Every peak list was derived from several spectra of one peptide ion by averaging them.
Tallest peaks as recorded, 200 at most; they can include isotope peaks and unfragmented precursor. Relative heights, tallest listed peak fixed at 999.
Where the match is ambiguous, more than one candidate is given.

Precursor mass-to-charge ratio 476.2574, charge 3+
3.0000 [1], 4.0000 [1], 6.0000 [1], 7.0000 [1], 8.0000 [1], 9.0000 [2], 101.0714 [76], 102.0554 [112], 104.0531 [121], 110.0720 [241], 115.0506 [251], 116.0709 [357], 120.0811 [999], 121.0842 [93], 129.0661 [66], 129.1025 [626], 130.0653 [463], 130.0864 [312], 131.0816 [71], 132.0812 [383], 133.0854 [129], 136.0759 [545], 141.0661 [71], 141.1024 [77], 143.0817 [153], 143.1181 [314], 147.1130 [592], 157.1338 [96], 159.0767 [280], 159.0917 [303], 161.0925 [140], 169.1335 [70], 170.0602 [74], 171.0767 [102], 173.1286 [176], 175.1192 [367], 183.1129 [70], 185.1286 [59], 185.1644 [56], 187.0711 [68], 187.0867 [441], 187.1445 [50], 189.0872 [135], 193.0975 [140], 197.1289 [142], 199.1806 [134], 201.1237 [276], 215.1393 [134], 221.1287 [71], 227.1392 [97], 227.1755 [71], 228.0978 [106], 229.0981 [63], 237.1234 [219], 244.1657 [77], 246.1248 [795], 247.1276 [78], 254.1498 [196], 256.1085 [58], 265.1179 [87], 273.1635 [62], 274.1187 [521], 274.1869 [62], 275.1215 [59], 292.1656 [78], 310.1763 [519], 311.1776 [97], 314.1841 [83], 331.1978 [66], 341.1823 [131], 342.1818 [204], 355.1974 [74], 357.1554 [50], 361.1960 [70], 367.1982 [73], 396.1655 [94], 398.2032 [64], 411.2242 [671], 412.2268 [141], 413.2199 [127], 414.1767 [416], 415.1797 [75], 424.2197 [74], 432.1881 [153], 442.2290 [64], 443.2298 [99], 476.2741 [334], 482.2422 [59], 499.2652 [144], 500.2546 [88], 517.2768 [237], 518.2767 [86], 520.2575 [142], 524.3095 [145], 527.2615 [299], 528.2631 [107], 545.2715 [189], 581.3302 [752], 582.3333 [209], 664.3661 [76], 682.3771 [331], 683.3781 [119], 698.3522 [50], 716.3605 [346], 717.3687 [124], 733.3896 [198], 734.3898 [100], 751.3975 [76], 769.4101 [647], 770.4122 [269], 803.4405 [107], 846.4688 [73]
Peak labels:
y(1)-H2O	129.1025
y(1)-NH3	130.0864
TG-CO internal	131.0816
imm. Y	136.0759
TG-H2O internal	141.0661
y(1)	147.1130
TG internal	159.0767
imm. W	159.0917
ST-CO internal	161.0925
ST-H2O internal	171.0767
IS-CO internal	173.1286
IS-H2O internal	183.1129
IT-CO internal	187.1445
ST internal	189.0872
IT-H2O internal	197.1289
LI-CO internal	199.1806
IS internal	201.1237
IT internal	215.1393
LI internal	227.1755
TY-CO internal	237.1234
a(2)	246.1248
a(2) M+1	247.1276
b(2)-H2O	256.1085
TY internal	265.1179
b(2)	274.1187
b(2) M+1	275.1215
y(2)-H2O	292.1656
y(2)	310.1763
y(2) M+1	311.1776
b(3)-H2O	357.1554
y(3)	411.2242
y(3) M+1	412.2268
b(4)-H2O	414.1767
b(4)-H2O M+1	415.1797
b(4)	432.1881
a(5)	517.2768
a(5) M+1	518.2767
y(4)	524.3095
b(5)-H2O	527.2615
b(5)-H2O M+1	528.2631
b(5)	545.2715
y(5)	581.3302
y(5) M+1	582.3333
y(6)-H2O	664.3661
y(6)	682.3771
y(6) M+1	683.3781
y(7)-H2O	751.3975
y(7)	769.4101
y(7) M+1	770.4122
Proposed peptides:
1. SWTGLISTGITYK - 0.99
PTMs: none
Molecular formula: C66H103N15O20
Share of listed intensity explained: 57%
Protein match: MltA-interacting protein (mipA, P0A908)
Protein positions: 235-247
Organism: Escherichia coli
Order taken from the database: S1-W2, T3-G4

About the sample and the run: The sample was sourced from Escherichia coli. Fragmentation = HCD.